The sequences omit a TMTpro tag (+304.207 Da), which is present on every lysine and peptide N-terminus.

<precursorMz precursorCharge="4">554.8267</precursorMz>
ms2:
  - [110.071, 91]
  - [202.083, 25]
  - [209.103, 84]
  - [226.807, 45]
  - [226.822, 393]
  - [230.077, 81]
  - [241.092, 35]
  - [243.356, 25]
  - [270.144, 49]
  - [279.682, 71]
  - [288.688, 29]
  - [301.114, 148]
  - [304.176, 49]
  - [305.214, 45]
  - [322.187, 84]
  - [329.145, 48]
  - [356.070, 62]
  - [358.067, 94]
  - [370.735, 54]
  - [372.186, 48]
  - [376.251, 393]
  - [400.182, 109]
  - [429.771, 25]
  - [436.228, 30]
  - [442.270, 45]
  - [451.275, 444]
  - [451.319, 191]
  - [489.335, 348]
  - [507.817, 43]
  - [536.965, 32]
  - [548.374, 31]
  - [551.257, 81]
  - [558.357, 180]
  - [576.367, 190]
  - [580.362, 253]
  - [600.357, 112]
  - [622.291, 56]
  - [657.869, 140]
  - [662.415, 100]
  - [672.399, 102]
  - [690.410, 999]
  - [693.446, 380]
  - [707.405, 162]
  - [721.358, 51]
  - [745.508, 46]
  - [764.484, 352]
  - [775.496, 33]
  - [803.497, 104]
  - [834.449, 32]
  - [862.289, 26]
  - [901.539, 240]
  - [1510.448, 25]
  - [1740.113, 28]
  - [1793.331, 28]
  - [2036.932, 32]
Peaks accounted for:
110.07 → immonium H
202.08 → internal SN
209.10 → internal HA
230.08 → internal DN
301.11 → internal DNA
305.21 → tag ion
322.19 → internal AIH
329.15 → internal VDN
376.25 → b1
400.18 → internal VDNA
436.23 → internal NAIH
442.27 → y5-18^2
451.28 → y5^2
451.32 → y1
489.34 → b2
507.82 → y6^2
548.37 → a3
558.36 → b3-18
576.37 → b3
580.36 → y2
600.36 → y8^2
657.87 → y9^2
662.42 → a4
672.40 → b4-18
690.41 → b4
693.45 → y3
707.41 → y10^2
764.48 → y4
775.50 → a5
803.50 → b5
901.54 → y5
Match: ALSNIVDNAIHALEK (almost certain)
Modified residues: only the fixed ones
Chemical formula: C86[13C]14H168N22[15N]4O29
Monoisotopic mass: 2215.2822 Da
Precursor mass error: -2.0 ppm
Explained intensity: 80%
Backbone bonds with an ion: 13 of 14
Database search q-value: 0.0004
Protein: histidine kinase (Bd3750, Q6MH15)
Location: 402-416
Species: Bdellovibrio bacteriovorus
Observed mass: 2215.278 Da

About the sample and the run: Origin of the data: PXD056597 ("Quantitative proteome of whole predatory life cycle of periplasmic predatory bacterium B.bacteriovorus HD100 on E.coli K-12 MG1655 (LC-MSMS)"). Source species: Bdellovibrio bacteriovorus HD100. Sample details: strain: HD100 and K-12 MG1655; material: cell pellet; genotype: wild type; medium: Ca/HEPES buffer. Protein digestion was performed with trypsin. The instrument used was Orbitrap Fusion Lumos.